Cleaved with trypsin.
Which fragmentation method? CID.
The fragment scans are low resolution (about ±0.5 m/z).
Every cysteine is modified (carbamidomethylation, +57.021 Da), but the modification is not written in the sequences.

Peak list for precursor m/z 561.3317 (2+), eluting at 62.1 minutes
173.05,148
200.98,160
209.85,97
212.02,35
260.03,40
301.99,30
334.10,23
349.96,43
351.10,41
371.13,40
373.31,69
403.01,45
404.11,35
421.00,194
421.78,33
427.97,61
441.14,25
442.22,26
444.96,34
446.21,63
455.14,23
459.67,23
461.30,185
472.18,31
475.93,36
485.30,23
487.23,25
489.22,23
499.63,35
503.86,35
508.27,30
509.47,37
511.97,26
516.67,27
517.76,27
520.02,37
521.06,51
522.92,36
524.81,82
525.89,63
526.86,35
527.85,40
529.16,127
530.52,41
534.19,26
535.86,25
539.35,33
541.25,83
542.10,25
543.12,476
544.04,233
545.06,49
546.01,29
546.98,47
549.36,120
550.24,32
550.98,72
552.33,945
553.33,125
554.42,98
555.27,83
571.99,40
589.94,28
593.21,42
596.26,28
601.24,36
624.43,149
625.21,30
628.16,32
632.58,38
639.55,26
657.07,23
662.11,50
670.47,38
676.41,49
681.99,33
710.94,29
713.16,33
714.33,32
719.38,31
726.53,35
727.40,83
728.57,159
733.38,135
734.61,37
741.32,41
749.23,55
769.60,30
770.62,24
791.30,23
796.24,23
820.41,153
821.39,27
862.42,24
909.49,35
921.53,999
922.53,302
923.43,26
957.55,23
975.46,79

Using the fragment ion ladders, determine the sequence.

Charge 2+ and m/z 561.3317 put the neutral mass of the precursor at 1120.649 Da.

The y series is read from the C-terminus and starts from water plus a proton (19.018):
y2 260.03: +241.01 = a gap that may be K/Q + L/I (this step gives no order)
y3 373.31: +113.28 = L/I
y4 472.18: +98.87 = V
y5 529.16: +56.98 = G
y6 676.41: +147.25 = F
y7 733.38: +56.97 = G
y8 820.41: +87.03 = S
y9 921.53: +101.12 = T
What is left from the last y ion to MH+: 200.13 = a gap that may be A + E, or L/I + S, or T + V (this step gives no order)

Reading the b ions from the N-terminus, with a proton (1.007) as the start:
b2 200.98: +199.97 = a gap that may be A + E, or L/I + S, or T + V (this step gives no order)
b? 446.21: +245.23 = a gap that may be M + N (this step gives no order)
b? 593.21: +147.00 = F
b? 749.23: +156.02 = a gap that may be R, or G + V (this step gives no order)
b? 862.42: +113.19 = L/I
b? 975.46: +113.04 = L/I
Last b -> MH+ - H2O (whole peptide): 128.19 = K/Q

These singly charged ions give only part of the sequence: [199.97]TSGFGVLL(K/Q). I and L are not distinguished.

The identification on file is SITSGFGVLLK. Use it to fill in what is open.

199.97 Da is SI, whose residues add up to 200.116.
Calculated mass 1120.649 Da; observed 1120.649 Da.

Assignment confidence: 0.99
Ions assigned:
260.03,y(2)
373.31,y(3)
472.18,y(4)
529.16,y(5)
676.41,y(6)
733.38,y(7)
820.41,y(8)
921.53,y(9)
461.30,y(9)++
200.98,b(2)
446.21,b(5)
593.21,b(6)
749.23,b(8)
862.42,b(9)
975.46,b(10)
371.13,b(4)-H2O
957.55,b(10)-H2O
173.05,a(2)
552.33,precursor-H2O++
821.39,y(8) 13C
922.53,y(9) 13C